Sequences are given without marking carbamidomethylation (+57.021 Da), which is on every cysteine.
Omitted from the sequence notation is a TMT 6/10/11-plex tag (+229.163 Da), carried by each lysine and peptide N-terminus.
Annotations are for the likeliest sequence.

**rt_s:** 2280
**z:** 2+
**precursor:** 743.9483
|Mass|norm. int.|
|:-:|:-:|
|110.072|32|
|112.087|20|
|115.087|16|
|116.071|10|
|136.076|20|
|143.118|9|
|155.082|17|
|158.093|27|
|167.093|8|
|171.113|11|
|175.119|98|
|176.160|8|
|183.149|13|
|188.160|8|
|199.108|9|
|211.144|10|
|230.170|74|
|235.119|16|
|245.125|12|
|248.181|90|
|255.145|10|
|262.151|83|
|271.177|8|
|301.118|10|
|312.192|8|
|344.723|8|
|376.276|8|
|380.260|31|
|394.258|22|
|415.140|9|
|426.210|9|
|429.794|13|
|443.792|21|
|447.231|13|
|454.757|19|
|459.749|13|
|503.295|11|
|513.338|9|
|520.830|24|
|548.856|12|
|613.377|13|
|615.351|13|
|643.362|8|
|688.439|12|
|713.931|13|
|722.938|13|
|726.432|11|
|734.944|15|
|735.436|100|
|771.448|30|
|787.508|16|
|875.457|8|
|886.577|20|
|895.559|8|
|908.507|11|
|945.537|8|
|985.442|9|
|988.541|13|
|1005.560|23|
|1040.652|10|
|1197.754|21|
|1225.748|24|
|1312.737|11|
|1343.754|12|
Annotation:
112.09: imm(R-17)
158.09: y_1-17
175.12: y_1
230.17: tag ion
245.13: y_2-17
262.15: y_2
513.34: b_7^2+
548.86: b_8^2+
613.38: b_9^2+
734.94: p-18^2+
735.44: p-17^2+
875.46: y_8
895.56: b_6-17
988.54: y_9
1197.75: a_9
1225.75: b_9
Candidates:
  LRIAQTIAESR: high
PTMs: only the fixed ones; Molecular formula: C61[13C]4H116N19[15N]O19; Calculated monoisotopic mass: 1485.8830 Da; Mass error: -0.7 ppm; Share of listed intensity explained: 42%; Bond coverage: 6 of 10; From protein: Allophycocyanin alpha chain (apcA, P06112); Location: 37-47; Protein's organism: Synechococcus sp.; Precursor neutral mass: 1485.882 Da; Stretches of unproven order: L1-R2, A4-I7

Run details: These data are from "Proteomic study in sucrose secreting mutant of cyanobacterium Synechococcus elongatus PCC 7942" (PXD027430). The sample was obtained from Synechococcus elongatus PCC 7942 = FACHB-805. The sample: strain: PCC 7942. Proteins were subjected to digestion with trypsin. These spectra were measured on Q Exactive HF.